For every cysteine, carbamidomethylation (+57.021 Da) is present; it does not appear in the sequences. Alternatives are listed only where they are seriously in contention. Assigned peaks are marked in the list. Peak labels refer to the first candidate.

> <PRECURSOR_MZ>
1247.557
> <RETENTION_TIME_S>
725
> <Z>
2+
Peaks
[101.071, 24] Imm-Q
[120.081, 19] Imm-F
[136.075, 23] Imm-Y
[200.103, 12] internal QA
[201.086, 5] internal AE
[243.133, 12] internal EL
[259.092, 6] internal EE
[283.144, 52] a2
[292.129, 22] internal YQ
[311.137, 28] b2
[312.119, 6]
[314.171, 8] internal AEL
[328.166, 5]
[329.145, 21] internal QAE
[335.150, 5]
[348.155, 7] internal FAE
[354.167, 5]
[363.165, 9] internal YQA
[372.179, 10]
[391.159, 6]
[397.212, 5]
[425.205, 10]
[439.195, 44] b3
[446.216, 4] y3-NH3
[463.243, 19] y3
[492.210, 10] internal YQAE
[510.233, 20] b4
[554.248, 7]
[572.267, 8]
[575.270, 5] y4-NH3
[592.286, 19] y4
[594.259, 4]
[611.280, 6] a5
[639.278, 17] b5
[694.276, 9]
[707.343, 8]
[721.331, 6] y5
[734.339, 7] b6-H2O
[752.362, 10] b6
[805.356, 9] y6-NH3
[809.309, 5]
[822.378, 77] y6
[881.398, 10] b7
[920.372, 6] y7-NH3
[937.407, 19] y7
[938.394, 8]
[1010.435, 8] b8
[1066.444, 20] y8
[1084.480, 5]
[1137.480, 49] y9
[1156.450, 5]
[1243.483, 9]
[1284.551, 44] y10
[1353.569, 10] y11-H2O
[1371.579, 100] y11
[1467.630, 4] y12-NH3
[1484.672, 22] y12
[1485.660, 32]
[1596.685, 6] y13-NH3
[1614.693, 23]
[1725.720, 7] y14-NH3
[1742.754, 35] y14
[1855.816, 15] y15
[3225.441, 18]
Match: FYQAELEELSFAEDTEECRK (confidence 99%)
Modified residues: only the fixed ones | Elemental formula: C108H160N26O40S | Monoisotopic mass: 2493.1006 Da | Bonds covered: 16 of 19 | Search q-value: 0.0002 | Measured neutral mass: 2493.099 Da

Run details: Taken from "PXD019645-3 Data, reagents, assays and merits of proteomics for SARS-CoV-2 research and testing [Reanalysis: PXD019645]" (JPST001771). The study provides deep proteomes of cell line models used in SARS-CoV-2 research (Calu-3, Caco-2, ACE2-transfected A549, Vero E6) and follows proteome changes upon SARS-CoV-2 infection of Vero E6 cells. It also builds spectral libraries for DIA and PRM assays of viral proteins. Sample details: material: cells. The enzyme used for digestion was trypsin. The instrument used was Orbitrap Fusion Lumos.